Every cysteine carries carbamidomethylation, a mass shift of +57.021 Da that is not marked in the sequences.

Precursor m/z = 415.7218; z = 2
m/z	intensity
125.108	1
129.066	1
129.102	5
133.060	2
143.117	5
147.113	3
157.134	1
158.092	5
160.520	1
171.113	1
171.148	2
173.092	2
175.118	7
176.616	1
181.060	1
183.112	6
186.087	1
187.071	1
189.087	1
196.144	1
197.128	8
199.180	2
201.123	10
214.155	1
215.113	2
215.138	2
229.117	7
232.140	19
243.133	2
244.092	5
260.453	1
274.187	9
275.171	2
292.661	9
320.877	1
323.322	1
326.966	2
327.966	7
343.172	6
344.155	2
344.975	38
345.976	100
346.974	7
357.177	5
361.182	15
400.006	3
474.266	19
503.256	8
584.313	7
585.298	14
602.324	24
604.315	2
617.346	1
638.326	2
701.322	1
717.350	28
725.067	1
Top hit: LDQIEGR
Conf.: 99%
Theoretical neutral mass: 829.4294 Da
Precursor mass error: -0.4 ppm
Intensity explained: 44%
Cleavages seen: 6 of 6
Identified fragments:
- 158.092: y1-17
- 175.118: y1
- 187.071: int EG
- 201.123: a2
- 215.113: y2-17
- 215.138: int IE-28
- 229.117: b2
- 232.140: y2
- 243.133: int IE
- 244.092: int DQ
- 292.661: y5-18^2+
- 343.172: y3-18
- 344.155: y3-17
- 357.177: b3
- 361.182: y3
- 474.266: y4
- 584.313: y5-18
- 585.298: y5-17
- 602.324: y5
- 717.350: y6

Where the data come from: Protein cleavage by trypsin. Instrument | Orbitrap Fusion Lumos.